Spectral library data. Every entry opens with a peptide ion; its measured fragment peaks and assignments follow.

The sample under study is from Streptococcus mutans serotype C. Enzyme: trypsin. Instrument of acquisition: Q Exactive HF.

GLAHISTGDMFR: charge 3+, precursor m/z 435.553
98.985; 35
104.053; 11 = M immonium
110.071; 59 = H immonium
120.081; 48 = F immonium
129.103; 32
130.086; 13
136.076; 39
143.118; 100 = a2
147.114; 8
157.134; 10
158.092; 11 = y1-NH3
171.113; 11 = b2
173.128; 16 = int. IS-CO
175.119; 55 = y1
192.078; 12
201.123; 11 = int. IS
209.103; 82 = int. AH
211.143; 10
217.322; 42
251.150; 17 = int. HI
303.660; 37
322.187; 96 = y2
326.662; 12
351.215; 10 = a4
379.211; 10 = b4
383.205; 13
425.217; 37
447.727; 47
453.225; 66 = y3
514.518; 10
538.296; 14
568.255; 16 = y4
625.275; 51 = y5
635.350; 60
813.353; 35 = y7
894.439; 31
895.428; 11
Certainty: near certain, 99%

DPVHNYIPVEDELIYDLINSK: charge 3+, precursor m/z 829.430
175.119; 8
183.149; 10 = int. IP-CO
197.128; 18 = int. PV
199.181; 5
201.124; 5
211.144; 10 = int. IP
215.140; 4
217.170; 11
226.118; 12
234.145; 9 = y2
245.077; 13 = int. ED
303.656; 10
326.171; 14 = int. PVE
331.161; 9 = y3-NH3
343.144; 10
348.187; 36 = y3
355.161; 11
371.138; 31
392.179; 18 = int. IYD
441.198; 37 = int. PVED
456.226; 11
461.267; 15 = y4
468.729; 8 = b8++
484.220; 22
503.289; 4
505.264; 8 = int. LIYD
528.256; 9 = int. HNYI
542.246; 11
563.257; 5 = b5
570.240; 20 = int. PVEDE
574.363; 18 = y5
632.333; 4
664.409; 4
683.323; 10 = int. PVEDEL
689.386; 21 = y6
704.825; 5 = b12++
724.376; 11 = int. PVHNYI
726.318; 30 = b6
733.381; 10
811.406; 10 = a7
822.387; 9 = b7-NH3
839.403; 100 = b7
852.446; 65 = y7
908.521; 5
933.493; 22
951.440; 14
965.530; 32 = y8
979.566; 7
1024.470; 5
1035.526; 15 = b9
1044.532; 8
1061.559; 35
1066.582; 13
1067.600; 17
1078.605; 8 = y9
1079.603; 8 = y9 isotope
1174.630; 17
1279.578; 4 = b11
1309.713; 5
1408.637; 15 = b12
1409.620; 11
1451.725; 9 = y12
1521.727; 5 = b13
1522.689; 8
Certainty: very likely, 90%

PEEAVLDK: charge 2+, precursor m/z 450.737
70.066; 100 = P immonium
72.081; 7 = V immonium
84.081; 12 = K-NH3 immonium
86.097; 15 = L/I immonium
88.040; 2 = D immonium
101.108; 1 = K immonium
102.056; 1 = E immonium
120.081; 1
129.102; 14 = y1-H2O
130.086; 11 = y1-NH3
147.113; 18 = y1
171.113; 2 = int. AV
187.107; 4
199.108; 29 = a2
201.086; 5 = int. EA
215.666; 2
215.692; 5
226.118; 3
227.102; 18 = b2
244.130; 3 = y2-H2O
259.091; 2 = int. EE
262.139; 18 = y2
282.145; 1 = int. EAV-H2O
300.156; 5 = int. EAV
312.116; 1 = int. EEA-H2O
328.187; 1 = int. VLD
330.130; 6 = int. EEA
356.145; 10 = b3
375.223; 16 = y3
383.193; 3
401.204; 2
411.186; 2
427.181; 14 = b4
429.199; 4 = int. EEAV
474.293; 5 = y4
498.255; 6 = a5
526.250; 7 = b5
545.329; 7 = y5
656.361; 2 = y6-H2O
674.370; 13 = y6
785.398; 1 = y7-H2O
803.415; 13 = y7
Certainty: near certain, 99%